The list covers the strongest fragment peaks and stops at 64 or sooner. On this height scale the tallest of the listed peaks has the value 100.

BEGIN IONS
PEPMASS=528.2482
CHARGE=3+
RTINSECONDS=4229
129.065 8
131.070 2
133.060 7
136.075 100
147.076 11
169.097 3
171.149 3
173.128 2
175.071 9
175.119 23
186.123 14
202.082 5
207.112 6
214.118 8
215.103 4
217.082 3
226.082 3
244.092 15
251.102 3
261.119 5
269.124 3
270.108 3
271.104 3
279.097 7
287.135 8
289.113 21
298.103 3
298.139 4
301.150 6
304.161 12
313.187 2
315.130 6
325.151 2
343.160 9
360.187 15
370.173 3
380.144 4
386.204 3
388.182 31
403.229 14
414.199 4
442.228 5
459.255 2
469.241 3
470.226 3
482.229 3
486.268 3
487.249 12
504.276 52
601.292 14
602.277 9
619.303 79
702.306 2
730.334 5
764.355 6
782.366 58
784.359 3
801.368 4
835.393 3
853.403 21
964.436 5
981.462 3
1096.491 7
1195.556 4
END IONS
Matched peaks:
175.119: y(1) +R
304.161: y(2) +E
403.229: y(3) +V
504.276: y(4) +T
619.303: y(5) +D
782.366: y(6) +Y
853.403: y(7) +A
981.462: y(8) +Q
1096.491: y(9) +D
1195.556: y(10) +V
175.071: b(2) +SS
289.113: b(3) +N
388.182: b(4) +V
487.249: b(5) +V
602.277: b(6) +D
730.334: b(7) +Q
801.368: b(8) +A
964.436: b(9) +Y
287.135: y(2)-NH3
386.204: y(3)-NH3
486.268: y(4)-H2O
601.292: y(5)-H2O
301.150: y(5)-H2O(2+)
764.355: y(6)-H2O
835.393: y(7)-H2O
482.229: y(8)-H2O(2+)
271.104: b(3)-H2O
370.173: b(4)-H2O
469.241: b(5)-H2O
470.226: b(5)-NH3
147.076: a(2)
261.119: a(3)
360.187: a(4)
459.255: a(5)
186.123: int NV-CO
202.082: int SN
214.118: int NV
215.103: int VD
217.082: int DT
244.092: int DQ
251.102: int YD-CO
279.097: int YD
313.187: int NVV
315.130: int DQA
343.160: int VDQ
380.144: int YDT
414.199: int VDQA
442.228: int VVDQ
136.075: imm. Y
Rank 1: SSNVVDQAYDTVER (prob. 99%)
Error: -2.7 ppm | Explained intensity: 92% | Bonds covered: 12 of 13 | Order not fixed by the main ion series: none

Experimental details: The specimen is from Marchantia polymorpha. Digest: trypsin. Instrument and fragmentation method: Orbitrap Exploris 480, HCD.